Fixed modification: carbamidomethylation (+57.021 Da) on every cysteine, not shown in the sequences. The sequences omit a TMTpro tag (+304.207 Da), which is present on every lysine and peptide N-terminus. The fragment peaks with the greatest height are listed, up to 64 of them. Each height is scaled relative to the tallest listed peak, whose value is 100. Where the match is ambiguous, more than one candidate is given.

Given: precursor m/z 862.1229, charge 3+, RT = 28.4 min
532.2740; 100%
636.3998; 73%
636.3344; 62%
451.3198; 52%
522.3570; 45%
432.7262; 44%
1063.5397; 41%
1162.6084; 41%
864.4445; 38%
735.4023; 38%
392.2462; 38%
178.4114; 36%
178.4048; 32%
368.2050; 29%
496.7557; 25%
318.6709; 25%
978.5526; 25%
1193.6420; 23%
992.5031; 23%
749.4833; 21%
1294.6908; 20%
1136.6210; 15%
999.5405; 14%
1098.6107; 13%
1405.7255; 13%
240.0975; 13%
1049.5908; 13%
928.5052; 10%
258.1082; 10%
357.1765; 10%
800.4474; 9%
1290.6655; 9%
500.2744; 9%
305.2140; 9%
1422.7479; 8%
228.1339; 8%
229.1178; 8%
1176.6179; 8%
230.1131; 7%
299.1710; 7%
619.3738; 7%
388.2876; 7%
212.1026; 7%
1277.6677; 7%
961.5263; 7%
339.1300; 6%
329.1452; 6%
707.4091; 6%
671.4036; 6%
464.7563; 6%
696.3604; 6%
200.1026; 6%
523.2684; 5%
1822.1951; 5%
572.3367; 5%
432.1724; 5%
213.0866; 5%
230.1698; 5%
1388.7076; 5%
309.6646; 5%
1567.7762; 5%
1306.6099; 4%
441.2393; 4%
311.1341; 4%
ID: SPM(+15.99)VEQAVQTGSADNLNAK, probability 0.99
Modifications: oxidation on M3
Elemental formula: C96[13C]14H184N26[15N]4O38S
Theoretical neutral mass: 2583.3460 Da
Precursor error: +0.4 ppm
Matched intensity: 68%
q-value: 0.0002
Measured neutral mass: 2583.347 Da
Order not shown by the fragments: P2-M3, D14-N15
Peaks accounted for: 200.10 [int QA], 212.10 [int QT-18], 228.13 [int VQ], 229.12 [int VE], 230.11 [int QT], 240.10 [int EQ-18], 258.11 [int EQ], 299.17 [int QAV], 305.21 [whole tag], 311.13 [int EQA-18], 329.15 [int EQA], 357.18 [int VEQ], 392.25 [b1], 451.32 [y1], 522.36 [y2], 572.34 [b3-64], 619.37 [y3-17], 636.33 [b3], 636.40 [y3], 671.40 [b4-64], 707.41 [a4], 735.40 [b4], 749.48 [y4], 800.45 [b5-64], 864.44 [b5], 928.51 [b6-64], 961.53 [y6-17], 978.55 [y6], 992.50 [b6], 999.54 [b7-64], 1049.59 [y7], 1063.54 [b7], 1098.61 [b8-64], 1136.62 [y8], 1162.61 [b8], 1176.62 [y9-17], 1193.64 [y9], 1277.67 [y10-17], 1290.67 [b9], 1294.69 [y10], 1405.73 [y11-17], 1422.75 [y11]

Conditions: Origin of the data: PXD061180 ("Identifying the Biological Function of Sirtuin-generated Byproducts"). The biological source of the sample is Homo sapiens. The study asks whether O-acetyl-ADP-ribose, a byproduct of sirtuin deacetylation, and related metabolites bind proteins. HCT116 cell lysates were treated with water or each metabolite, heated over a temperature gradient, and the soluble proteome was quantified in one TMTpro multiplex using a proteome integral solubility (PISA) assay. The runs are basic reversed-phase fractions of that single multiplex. Sample conditions: strain: HCT116; material: cell lysate; extract: soluble fraction after 48-58 °C heat gradient; multiplexed treatments: water control, O-acetyl-ADP-ribose, ADP-ribose, nicotinamide, NAD, AMP (1 mM each). The protein sample was treated with trypsin for digestion. These are HCD spectra acquired on Orbitrap Fusion Lumos.